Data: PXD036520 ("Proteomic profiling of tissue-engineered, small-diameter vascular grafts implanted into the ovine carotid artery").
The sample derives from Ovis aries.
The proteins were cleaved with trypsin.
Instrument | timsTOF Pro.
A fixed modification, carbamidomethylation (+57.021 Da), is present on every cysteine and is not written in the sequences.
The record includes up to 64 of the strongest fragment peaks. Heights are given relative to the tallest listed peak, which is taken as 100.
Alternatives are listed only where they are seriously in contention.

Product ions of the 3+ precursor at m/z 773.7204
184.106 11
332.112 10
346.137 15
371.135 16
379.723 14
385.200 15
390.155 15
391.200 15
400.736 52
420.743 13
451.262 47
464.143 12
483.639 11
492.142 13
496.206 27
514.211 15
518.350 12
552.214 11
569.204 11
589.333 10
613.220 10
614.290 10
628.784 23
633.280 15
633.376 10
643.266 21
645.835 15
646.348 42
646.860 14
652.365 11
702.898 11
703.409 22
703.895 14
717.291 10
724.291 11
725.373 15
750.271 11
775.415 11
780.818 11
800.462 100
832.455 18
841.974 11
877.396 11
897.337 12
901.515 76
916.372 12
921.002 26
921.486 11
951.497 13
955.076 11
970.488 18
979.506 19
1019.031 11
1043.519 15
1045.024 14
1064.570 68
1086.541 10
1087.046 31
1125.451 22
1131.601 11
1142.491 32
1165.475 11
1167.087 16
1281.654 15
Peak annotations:
y6: 703.409
y7: 800.462
y7^2: 400.736
y8: 901.515
y8^2: 451.262
y9: 1064.570
y10^2: 589.333
y11^2: 646.348
y12^2: 702.898
y15^2: 921.002
y18^2: 1086.541
b9: 1142.491
y13-H2O^2: 775.415
y14-NH3^2: 832.455
b3-H2O: 346.137
b7-H2O: 897.337
b9-NH3: 1125.451
internal-SED: 332.112
internal-YLN: 391.200
internal-SEDC: 492.142
internal-DCLY: 552.214
What it could be:
#1 FSEDCLYLNIYTPADLTKR (confident, 99%)
PTMs: only the fixed ones
Formula: C104H159N25O33S
Theoretical neutral mass: 2318.1253 Da
Error: +6.1 ppm
Explained intensity: 51%
Bonds covered: 9 of 18
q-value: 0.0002
Neutral mass: 2318.139 Da
Residues the ladder does not order: S2-D4, C5-Y7, A14-R19